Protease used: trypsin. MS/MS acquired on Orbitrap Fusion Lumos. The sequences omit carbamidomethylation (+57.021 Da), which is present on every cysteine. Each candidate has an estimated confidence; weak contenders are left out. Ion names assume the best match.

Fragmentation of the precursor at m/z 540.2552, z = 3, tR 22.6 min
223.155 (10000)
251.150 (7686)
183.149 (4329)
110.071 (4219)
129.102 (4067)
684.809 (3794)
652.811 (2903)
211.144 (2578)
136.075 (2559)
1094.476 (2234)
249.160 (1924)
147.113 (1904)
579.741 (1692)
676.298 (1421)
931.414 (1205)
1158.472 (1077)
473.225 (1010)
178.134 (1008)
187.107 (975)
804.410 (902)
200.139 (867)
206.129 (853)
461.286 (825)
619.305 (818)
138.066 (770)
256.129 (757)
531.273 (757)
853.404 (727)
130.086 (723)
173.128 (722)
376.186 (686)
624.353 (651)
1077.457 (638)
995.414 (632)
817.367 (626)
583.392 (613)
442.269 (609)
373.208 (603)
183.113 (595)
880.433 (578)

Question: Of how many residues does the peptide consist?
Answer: It contains 13 residues.

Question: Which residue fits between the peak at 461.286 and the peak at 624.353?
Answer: The gap amounts to 163.067; the matching residue is tyrosine (Y) at residue mass 163.063.

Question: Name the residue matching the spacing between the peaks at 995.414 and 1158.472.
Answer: Observed 163.058, residue mass 163.063, matched to tyrosine (Y).

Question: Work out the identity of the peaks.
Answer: a2 223.155, b2 251.150, int(LP-CO) 183.149, imm. H 110.071, y1-H2O 129.102, y11++ 684.809, y11-CH4SO++ 652.811, int(LP) 211.144, imm. Y 136.075, y9-CH4SO 1094.476, y1 147.113, y9++ 579.741, y11-NH3++ 676.298, y8-CH4SO 931.414, y9 1158.472, b4 461.286, y5 619.305, y1-NH3 130.086, y3 376.186, b5 624.353, y8 995.414, y7-CH4SO 817.367

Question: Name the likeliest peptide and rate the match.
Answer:
#1 HLPIYNM(ox)DKDNDK [very strong]

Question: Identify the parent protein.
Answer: DUF4595 domain-containing protein (CTM59_12480, A0A2M8TI63), residues 235 to 247; it is shared, with other genes numbering 7.